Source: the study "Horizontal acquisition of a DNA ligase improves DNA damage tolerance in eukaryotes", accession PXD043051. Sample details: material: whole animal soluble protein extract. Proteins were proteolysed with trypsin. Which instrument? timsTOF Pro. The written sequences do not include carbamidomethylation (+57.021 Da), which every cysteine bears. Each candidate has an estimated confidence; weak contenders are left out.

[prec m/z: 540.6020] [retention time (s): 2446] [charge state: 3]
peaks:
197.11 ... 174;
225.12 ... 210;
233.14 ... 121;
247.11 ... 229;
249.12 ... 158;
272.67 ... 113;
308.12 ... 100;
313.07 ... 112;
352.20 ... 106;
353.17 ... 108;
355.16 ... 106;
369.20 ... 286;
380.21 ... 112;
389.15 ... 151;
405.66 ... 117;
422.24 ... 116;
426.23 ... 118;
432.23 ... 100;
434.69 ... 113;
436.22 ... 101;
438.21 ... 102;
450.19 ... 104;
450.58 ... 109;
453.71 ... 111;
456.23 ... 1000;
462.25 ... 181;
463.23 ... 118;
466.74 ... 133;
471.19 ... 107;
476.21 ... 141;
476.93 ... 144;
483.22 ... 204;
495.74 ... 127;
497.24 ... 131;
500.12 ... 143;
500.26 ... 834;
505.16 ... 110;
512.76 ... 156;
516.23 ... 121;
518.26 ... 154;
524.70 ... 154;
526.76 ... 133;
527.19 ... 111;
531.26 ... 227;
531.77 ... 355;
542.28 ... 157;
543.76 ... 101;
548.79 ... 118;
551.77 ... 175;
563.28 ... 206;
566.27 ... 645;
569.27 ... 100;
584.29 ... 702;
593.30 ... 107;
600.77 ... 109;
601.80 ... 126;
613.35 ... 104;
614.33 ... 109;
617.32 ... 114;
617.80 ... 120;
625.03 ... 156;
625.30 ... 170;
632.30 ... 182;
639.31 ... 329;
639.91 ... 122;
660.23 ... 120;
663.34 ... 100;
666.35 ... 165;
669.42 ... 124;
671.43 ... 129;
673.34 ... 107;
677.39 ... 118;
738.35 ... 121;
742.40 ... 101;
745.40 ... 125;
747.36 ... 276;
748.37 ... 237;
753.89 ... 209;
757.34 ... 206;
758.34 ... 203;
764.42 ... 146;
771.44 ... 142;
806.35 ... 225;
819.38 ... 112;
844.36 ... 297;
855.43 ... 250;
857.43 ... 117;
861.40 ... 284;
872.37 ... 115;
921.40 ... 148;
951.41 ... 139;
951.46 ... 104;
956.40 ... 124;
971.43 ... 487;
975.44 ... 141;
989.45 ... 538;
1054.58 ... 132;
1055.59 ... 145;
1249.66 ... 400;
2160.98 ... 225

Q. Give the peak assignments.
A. 369.20: y3, 456.23: y4, 584.29: y5, 747.36: y6, 861.40: y7, 989.45: y8, 551.77: y9++, 625.30: y10++, 518.26: b4, 844.36: y7-NH3, 971.43: y8-H2O, 225.12: b2-NH3, 500.26: b4-H2O, 855.43: b7-H2O

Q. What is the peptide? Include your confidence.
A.
1. QLEFLQNYQSGHR (confidence 0.99)

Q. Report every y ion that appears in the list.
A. y3, y4, y5, y6, y7, y8, y9 and y10.

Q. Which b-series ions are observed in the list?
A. b4.

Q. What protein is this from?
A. Protein tyrosine phosphatase type IVA 3 (EDS130_LOCUS27156, A0A816AAW0, Adineta ricciae), residues 142 to 154.

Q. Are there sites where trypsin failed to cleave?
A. The peptide contains none.